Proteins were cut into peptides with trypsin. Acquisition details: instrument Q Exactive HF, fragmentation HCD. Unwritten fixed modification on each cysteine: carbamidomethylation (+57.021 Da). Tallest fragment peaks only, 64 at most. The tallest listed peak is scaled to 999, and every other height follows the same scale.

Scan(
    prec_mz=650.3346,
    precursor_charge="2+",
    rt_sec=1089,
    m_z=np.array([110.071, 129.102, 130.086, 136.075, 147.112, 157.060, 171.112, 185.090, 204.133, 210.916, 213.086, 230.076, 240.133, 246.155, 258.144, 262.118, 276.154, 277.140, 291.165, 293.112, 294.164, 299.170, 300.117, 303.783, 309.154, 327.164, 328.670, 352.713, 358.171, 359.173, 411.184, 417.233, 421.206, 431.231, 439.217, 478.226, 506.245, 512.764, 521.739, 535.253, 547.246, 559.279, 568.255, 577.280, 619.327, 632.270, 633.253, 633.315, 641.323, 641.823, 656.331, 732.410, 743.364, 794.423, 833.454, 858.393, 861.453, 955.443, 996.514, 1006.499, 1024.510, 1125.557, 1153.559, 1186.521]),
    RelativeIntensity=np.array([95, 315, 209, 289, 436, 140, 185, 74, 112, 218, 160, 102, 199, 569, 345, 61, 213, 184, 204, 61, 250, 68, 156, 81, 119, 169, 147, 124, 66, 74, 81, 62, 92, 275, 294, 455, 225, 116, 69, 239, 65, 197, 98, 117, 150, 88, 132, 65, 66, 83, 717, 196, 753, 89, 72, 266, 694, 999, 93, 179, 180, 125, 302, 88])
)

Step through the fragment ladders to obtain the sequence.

The precursor at m/z 650.3346 with charge 2+ has a neutral mass of 1298.655 Da.

y ladder, starting at 19.018 for water plus a proton, read from the C-terminus:
y1 147.112: +128.094 = K
y2 276.154: +129.042 = E
y3 439.217: +163.063 = Y
y4 568.255: +129.038 = E
y6 794.423: +226.168 = a mass that would fit L/I + L/I
y8 1006.499: +212.076 = a gap that fits D + P (order open)
Remaining mass between the last y ion and MH+: 293.16 = a gap that fits H + R (order open)

The b-ion series, read from the N-terminus, with a start of 1.007 (one proton):
b2 294.164: +293.157 = a gap that fits H + R (order open)
b4 506.245: +212.081 = a gap that fits D + P (order open)
b5 619.327: +113.082 = L/I
b6 732.410: +113.083 = L/I
b7 861.453: +129.043 = E
b8 1024.510: +163.057 = Y
b9 1153.559: +129.049 = E
Interval from the last b ion to the full peptide (MH+ less H2O): 128.09 = K

From these steps alone: <gap 293.157><gap 212.081>LLEYEK. Read L as L or I.

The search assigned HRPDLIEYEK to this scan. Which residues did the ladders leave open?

HR accounts for the 293.157 gap (calc. 293.160).
PD accounts for the 212.081 gap (calc. 212.080).
Whole peptide: calculated 1298.662 Da, measured 1298.655.

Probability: 99%
Assignments:
110.071: imm H
129.102: y_1-H2O
130.086: y_1-NH3
136.075: imm Y
147.112: y_1
258.144: y_2-H2O
276.154: y_2
277.140: b_2-NH3
294.164: b_2
421.206: y_3-H2O
431.231: b_7++
439.217: y_3
506.245: b_4
512.764: b_8++
568.255: y_4
577.280: b_9++
619.327: b_5
641.323: precursor-H2O++
641.823: precursor-NH3++
732.410: b_6
794.423: y_6
833.454: a_7
861.453: b_7
996.514: a_8
1006.499: y_8
1024.510: b_8
1125.557: a_9
1153.559: b_9